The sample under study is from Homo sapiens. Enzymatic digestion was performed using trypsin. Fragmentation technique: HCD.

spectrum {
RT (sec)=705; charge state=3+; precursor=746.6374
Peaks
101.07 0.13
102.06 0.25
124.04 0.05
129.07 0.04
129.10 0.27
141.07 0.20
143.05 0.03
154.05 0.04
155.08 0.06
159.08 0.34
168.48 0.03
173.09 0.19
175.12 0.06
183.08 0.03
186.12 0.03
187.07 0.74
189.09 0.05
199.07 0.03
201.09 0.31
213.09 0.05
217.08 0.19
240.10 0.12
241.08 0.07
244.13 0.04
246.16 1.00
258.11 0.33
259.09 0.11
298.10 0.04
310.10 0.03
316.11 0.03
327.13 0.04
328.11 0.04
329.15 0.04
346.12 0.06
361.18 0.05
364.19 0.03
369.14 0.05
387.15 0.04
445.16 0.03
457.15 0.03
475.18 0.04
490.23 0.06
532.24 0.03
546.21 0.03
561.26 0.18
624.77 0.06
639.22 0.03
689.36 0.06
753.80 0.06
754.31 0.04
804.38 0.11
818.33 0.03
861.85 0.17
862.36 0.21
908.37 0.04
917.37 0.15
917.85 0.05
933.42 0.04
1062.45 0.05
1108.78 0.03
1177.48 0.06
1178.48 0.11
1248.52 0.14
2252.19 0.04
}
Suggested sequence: GEAEQSEEEADEEDKAEDAR as its M+1 isotope (probable, 90%)
Mods: none | Elemental formula: C86H133N25O45 | Intensity explained: 82% | Cleavages seen: 17 of 19 | Protein: Microtubule-associated protein 1B (MAP1B, P46821) | Taxon: Homo sapiens | Measured neutral mass: 2236.890 Da (M+1 peak)
Ion assignments: 175.12 is y1; 246.16 is y2; 361.18 is y3; 490.23 is y4; 561.26 is y5; 689.36 is y6; 804.38 is y7; 933.42 is y8; 1062.45 is y9; 1177.48 is y10; 1248.52 is y11; 624.77 is y11^2; 753.80 is y13^2; 818.33 is y14^2; 861.85 is y15^2; 187.07 is b2; 258.11 is b3; 387.15 is b4; 917.37 is y16-NH3^2; 240.10 is b3-H2O; 369.14 is b4-H2O; 159.08 is a2; 173.09 is internal EA-CO; 183.08 is internal EA-H2O; 189.09 is internal SE-CO; 199.07 is internal SE-H2O; 201.09 is internal EA; 217.08 is internal SE; 241.08 is internal EE-H2O; 244.13 is internal DK; 259.09 is internal EE; 298.10 is internal EAD-H2O; 316.11 is internal EAD; 328.11 is internal SEE-H2O; 329.15 is internal AEQ; 346.12 is internal SEE; 445.16 is internal EEAD; 101.07 is Q immonium; 102.06 is E immonium; 862.36 is y15^2 isotope; 1178.48 is y10 isotope